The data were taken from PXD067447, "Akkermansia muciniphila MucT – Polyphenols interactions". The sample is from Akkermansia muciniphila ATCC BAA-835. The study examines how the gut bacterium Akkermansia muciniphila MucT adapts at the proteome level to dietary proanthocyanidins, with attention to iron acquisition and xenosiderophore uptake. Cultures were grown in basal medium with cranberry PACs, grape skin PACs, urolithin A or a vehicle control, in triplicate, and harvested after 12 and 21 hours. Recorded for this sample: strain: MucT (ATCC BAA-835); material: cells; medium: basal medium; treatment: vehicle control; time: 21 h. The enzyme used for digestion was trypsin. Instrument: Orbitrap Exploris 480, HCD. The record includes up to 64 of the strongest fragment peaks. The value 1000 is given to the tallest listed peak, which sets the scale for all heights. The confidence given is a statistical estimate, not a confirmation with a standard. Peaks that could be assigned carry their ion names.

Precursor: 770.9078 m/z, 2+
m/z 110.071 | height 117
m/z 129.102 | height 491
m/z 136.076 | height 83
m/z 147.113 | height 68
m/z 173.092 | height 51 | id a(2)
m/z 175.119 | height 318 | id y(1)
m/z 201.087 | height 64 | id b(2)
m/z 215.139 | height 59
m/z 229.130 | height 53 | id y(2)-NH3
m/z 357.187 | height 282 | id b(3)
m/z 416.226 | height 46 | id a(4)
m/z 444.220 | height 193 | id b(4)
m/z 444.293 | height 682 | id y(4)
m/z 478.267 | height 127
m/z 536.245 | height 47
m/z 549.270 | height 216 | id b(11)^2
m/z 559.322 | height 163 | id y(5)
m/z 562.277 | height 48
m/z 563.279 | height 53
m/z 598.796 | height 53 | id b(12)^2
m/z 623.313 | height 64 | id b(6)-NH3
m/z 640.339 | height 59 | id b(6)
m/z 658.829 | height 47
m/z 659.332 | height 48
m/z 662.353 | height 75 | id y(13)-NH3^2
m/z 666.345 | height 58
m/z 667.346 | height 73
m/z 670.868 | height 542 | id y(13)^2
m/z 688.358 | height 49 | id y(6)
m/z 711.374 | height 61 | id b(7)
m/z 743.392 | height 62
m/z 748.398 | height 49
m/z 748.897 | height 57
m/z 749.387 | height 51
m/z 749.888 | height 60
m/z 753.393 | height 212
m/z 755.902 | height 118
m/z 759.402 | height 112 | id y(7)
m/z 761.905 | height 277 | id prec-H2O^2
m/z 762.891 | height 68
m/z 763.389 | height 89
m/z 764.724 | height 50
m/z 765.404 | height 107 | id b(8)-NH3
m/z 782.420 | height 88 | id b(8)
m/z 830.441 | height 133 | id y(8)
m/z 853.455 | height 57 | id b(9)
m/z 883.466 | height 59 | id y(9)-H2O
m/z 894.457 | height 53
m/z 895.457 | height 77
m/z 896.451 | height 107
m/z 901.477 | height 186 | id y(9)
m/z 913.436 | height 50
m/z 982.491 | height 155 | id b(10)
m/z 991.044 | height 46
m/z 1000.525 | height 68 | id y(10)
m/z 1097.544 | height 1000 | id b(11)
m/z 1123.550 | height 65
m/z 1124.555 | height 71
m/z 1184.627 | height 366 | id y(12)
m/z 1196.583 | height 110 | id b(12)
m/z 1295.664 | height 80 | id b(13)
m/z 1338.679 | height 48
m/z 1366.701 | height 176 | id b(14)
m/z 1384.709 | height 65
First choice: AERSPVAAAEDVVAR (confidence 0.99)
PTMs: none
Elemental formula: C64H109N21O23
Calculated monoisotopic mass: 1539.8005 Da
Error: +0.3 ppm
Explained intensity: 69%
Bonds covered: 13 of 14
Order not fixed by the main ion series: A1-E2